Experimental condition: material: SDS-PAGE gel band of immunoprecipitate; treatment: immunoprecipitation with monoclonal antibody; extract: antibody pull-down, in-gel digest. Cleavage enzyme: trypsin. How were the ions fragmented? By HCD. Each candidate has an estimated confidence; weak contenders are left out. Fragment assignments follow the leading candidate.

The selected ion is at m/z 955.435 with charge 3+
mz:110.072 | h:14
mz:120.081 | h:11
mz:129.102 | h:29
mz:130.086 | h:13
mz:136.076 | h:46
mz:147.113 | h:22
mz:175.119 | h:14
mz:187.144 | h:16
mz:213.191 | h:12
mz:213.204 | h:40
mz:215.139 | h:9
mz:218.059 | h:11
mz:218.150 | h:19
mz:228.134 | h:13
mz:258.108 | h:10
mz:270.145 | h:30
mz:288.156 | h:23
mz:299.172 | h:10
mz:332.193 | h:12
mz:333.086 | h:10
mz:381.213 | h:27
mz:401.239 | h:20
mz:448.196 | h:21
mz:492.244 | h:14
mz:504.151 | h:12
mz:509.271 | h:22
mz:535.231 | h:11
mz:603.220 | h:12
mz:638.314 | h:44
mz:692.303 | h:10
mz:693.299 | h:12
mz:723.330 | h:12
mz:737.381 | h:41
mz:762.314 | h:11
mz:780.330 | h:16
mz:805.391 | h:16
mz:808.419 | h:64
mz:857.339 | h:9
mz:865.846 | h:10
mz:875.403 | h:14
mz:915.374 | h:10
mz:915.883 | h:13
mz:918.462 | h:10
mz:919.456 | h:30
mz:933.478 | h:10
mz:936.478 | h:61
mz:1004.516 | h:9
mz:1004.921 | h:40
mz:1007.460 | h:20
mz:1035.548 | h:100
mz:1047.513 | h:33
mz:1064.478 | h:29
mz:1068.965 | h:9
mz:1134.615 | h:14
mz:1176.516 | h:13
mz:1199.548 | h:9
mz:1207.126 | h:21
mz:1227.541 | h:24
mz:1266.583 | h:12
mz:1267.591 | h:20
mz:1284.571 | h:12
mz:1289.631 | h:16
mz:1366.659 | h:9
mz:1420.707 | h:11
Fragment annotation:
147.11	y1+
218.15	y2+
381.21	y3+
509.27	y4+
638.31	y5+
737.38	y6+
808.42	y7+
936.48	y8+
1035.55	y9+
1134.62	y10+
1420.71	y13+
448.20	b3+
535.23	b4+
693.30	b6+
780.33	b7+
1007.46	b9+
1064.48	b10+
1227.54	b11+
1284.57	b12+
865.85	b16++
915.37	b17++
129.10	y1-H2O+
130.09	y1-NH3+
492.24	y4-NH3+
918.46	y8-H2O+
919.46	y8-NH3+
762.31	b7-H2O+
875.40	b8-H2O+
857.34	b16-NH3++
1199.55	a11+
218.06	int. GC[Carbamidomethyl]
228.13	int. LN
258.11	int. EQ
299.17	int. VQA
333.09	int. C[Carbamidomethyl]GD
110.07	immonium H
120.08	immonium F
136.08	immonium Y
915.88	b17++ iso1
Proposed peptide: FYHSTGSLNGYGC[Carbamidomethyl]GDNVVQAVEQYAK
Chance of being right: 0.99
Lower-ranked matches: none
Modified residues: carbamidomethylation on C13
Elemental formula: C125H182N34O42S
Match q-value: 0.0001
Source protein: A-kinase anchor protein 11 (AKAP11, Q9UKA4)
Order not fixed by the main ion series: F1-H3, T5-G6, L8-N9, G14-N16